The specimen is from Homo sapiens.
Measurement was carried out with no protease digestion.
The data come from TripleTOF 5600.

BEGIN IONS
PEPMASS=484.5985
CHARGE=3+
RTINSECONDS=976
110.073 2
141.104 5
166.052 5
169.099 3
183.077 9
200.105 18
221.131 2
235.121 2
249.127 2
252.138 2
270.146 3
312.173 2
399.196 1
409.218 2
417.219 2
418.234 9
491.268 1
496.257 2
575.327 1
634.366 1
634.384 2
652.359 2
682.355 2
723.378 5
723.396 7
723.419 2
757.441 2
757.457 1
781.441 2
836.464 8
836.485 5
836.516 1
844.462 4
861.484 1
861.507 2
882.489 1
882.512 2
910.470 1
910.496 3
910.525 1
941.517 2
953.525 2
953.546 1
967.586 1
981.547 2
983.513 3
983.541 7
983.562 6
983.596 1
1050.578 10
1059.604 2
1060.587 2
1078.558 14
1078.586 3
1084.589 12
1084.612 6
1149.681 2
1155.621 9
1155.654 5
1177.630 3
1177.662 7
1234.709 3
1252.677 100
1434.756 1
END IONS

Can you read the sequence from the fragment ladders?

Precursor m/z 484.5985 at 3+ works out to 1450.774 Da neutral mass.

y ions in order from the C-terminus, measured from water plus a proton (19.018):
y(n) 312.173: +293.155 = tentatively H + R, order unknown
y(n) 409.218: +97.045 = P
y(n) 496.257: +87.039 = S
y(n) 652.359: +156.102 = R
y(n) 723.396: +71.037 = A
y(n) 836.464: +113.068 = L/I
y(n) 983.541: +147.077 = F
y(n) 1084.589: +101.048 = T
y(n) 1155.621: +71.032 = A
y(n) 1252.677: +97.056 = P
The last y ion falls 199.10 short of MH+, which corresponds to tentatively A + Q, order unknown

That gives <gap 199.10>PATFLARSP<gap 293.155>; these steps do not settle the rest. Read L as L or I.

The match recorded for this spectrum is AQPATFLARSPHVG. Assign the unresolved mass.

199.10: AQ, 199.096 by calculation
293.155: HVG, 293.149 by calculation
Calculated mass 1450.768 Da; observed 1450.774 Da.

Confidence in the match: very strong, 99%
Annotation:
imm. H 110.07
internal PA-CO 141.10
internal PA 169.10
b2-NH3 183.08
b2 200.11
internal TF-CO 221.13
internal PH 235.12
internal TF 249.13
internal PAT-H2O 252.14
internal PAT 270.15
y3 312.17
y4 409.22
internal PATF 417.22
y12³⁺ 418.23
y5 496.26
y6-H2O 634.37
y6 652.36
y13-NH3²⁺ 682.36
y7 723.40
y8 836.46
y9 983.54
y10 1084.59
y11 1155.62
y12-H2O 1234.71
y12 1252.68